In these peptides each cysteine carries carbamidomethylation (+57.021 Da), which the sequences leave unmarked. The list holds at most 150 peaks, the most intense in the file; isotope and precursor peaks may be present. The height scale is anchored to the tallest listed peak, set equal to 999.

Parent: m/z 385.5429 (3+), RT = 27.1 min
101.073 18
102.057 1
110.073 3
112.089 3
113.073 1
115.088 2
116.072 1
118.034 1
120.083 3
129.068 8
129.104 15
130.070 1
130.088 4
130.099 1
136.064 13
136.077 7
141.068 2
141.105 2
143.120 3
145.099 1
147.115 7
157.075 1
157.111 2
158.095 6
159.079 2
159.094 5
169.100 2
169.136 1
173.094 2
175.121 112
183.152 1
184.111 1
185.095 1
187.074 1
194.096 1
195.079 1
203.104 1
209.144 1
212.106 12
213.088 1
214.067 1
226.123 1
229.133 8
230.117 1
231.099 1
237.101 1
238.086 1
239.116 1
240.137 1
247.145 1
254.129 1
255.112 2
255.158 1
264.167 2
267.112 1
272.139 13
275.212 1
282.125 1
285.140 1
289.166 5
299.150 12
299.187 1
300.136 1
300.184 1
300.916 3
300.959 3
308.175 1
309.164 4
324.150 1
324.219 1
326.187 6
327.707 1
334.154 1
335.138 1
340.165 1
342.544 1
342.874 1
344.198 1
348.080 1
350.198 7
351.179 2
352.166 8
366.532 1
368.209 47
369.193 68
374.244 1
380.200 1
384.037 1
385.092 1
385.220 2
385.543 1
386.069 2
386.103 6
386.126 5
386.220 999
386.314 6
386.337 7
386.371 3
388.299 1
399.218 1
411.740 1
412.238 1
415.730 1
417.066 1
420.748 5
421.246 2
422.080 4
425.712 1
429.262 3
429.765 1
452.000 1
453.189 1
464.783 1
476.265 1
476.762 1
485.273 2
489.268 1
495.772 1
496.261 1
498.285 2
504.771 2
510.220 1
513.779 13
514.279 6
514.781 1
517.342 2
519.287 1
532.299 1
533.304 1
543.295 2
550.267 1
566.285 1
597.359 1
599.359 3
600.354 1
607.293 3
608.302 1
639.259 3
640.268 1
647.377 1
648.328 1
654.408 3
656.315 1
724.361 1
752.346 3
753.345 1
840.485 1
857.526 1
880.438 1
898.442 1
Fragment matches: 101.07 = a2+ | 102.06 = imm(E) | 110.07 = imm(H) | 129.07 = b2+ | 129.10 = y1-H2O+ | 130.07 = b2+ isotope | 130.09 = y1-NH3+ | 147.12 = y1+ | 158.10 = a3+ | 159.09 = imm(W) | 275.21 = y2+ | 327.71 = y5++ | 366.53 = y9+++ | 385.54 = p+++ | 388.30 = y3+ | 411.74 = y6-H2O++ | 420.75 = y6++ | 421.25 = y6++ isotope | 476.27 = y7-H2O++ | 476.76 = y7-H2O++ isotope | 485.27 = y7++ | 504.77 = y8-H2O++ | 513.78 = y8++ | 514.28 = y8++ isotope | 514.78 = y8++ 2nd isotope | 517.34 = y4+ | 654.41 = y5+ | 840.49 = y6+
First choice: GAGEWHELKK
Confidence: 99%
Elemental formula: C52H79N15O15 | Calculated monoisotopic mass: 1153.5880 Da | Precursor error: +16.3 ppm | Intensity explained: 7% | Backbone bonds with an ion: 9 of 9 | Protein: Class I SAM-dependent methyltransferase (RAK27_05880, A0AAW9K0X9) | Location: 27-36 | Taxon: Carnobacterium maltaromaticum | Measured neutral mass: 1153.607 Da | Order taken from the database: none

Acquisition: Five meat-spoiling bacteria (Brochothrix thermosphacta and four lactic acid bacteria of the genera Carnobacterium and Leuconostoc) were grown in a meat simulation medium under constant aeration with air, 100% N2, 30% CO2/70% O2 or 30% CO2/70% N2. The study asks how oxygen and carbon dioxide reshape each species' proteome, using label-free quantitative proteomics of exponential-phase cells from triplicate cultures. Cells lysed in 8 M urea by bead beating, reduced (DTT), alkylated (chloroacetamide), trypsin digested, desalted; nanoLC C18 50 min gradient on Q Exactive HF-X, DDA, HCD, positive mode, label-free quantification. Experimental condition: material: bacterial cells; medium: meat simulation medium; time: exponential growth phase. Protease: trypsin. Fragmentation by HCD; spectra measured on Q Exactive HF-X.